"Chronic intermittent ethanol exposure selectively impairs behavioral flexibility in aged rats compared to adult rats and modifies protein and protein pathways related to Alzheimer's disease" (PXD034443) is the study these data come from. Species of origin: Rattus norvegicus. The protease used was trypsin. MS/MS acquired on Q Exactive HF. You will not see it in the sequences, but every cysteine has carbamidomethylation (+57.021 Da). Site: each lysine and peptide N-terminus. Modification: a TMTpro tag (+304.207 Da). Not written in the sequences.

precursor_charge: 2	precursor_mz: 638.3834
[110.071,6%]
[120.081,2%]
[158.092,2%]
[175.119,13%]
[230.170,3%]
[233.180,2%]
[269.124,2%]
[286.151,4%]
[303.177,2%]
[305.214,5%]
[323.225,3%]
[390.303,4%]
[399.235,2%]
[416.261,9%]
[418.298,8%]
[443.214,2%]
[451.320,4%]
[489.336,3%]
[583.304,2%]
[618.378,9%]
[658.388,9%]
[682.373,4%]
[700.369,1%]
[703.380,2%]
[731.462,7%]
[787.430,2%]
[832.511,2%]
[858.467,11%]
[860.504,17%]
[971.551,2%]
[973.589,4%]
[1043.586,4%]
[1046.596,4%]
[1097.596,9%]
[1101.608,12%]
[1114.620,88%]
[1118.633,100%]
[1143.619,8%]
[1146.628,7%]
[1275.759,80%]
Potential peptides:
* IAELEIQR 50%
* IAELELQR 50%
I/L variants: identical fragment masses.
Neutral mass: 1274.752 Da
Ion assignments under the best match: y1-NH3 at 158.092, y1 at 175.119, y2-NH3 at 286.151, y2 at 303.177, tag ion at 305.214, a1 at 390.303, y3-NH3 at 399.235, y3 at 416.261, b1 at 418.298, int(AELE) at 443.214, b2 at 489.336, b3 at 618.378, y5 at 658.388, b4 at 731.462, y6 at 787.430, a5 at 832.511, y7 at 858.467, b5 at 860.504, b6 at 973.589, p at 1275.759